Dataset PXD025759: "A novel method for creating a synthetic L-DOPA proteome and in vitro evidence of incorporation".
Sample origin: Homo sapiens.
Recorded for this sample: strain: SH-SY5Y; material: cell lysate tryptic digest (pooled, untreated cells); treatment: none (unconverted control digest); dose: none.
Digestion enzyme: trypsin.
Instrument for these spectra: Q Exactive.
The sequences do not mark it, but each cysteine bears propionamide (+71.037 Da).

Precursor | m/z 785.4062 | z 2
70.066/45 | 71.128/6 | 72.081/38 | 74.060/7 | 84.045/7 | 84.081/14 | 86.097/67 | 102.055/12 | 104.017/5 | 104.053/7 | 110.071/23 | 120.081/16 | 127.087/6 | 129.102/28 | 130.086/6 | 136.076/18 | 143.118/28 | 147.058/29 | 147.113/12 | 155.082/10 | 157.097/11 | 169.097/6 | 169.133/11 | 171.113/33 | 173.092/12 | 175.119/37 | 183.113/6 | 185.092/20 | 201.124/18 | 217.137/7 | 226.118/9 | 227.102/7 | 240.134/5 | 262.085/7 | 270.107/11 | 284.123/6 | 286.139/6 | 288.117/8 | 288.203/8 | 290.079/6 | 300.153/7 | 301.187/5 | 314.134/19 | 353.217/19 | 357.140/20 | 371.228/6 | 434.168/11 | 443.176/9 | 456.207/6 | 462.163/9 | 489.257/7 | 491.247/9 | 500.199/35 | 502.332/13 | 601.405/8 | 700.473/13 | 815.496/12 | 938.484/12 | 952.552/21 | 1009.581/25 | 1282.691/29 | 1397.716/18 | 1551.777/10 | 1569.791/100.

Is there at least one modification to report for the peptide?
No.

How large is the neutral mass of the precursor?
1568.798 Da, from (m/z − 1.00728) × 2.

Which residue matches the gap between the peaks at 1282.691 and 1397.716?
The interval measures 115.025 and matches aspartate (D), residue mass 115.027.

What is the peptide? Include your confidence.
ATDCVGHDVVTLLR, very high

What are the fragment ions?
72.081 -> imm V, 74.060 -> imm T, 86.097 -> imm L/I, 110.071 -> imm H, 155.082 -> b2-H2O, 173.092 -> b2, 175.119 -> y1, 270.107 -> b3-H2O, 288.117 -> b3, 288.203 -> y2, 434.168 -> a4, 462.163 -> b4, 502.332 -> y4, 601.405 -> y5, 700.473 -> y6, 815.496 -> y7, 952.552 -> y8, 1009.581 -> y9, 1282.691 -> y11, 1397.716 -> y12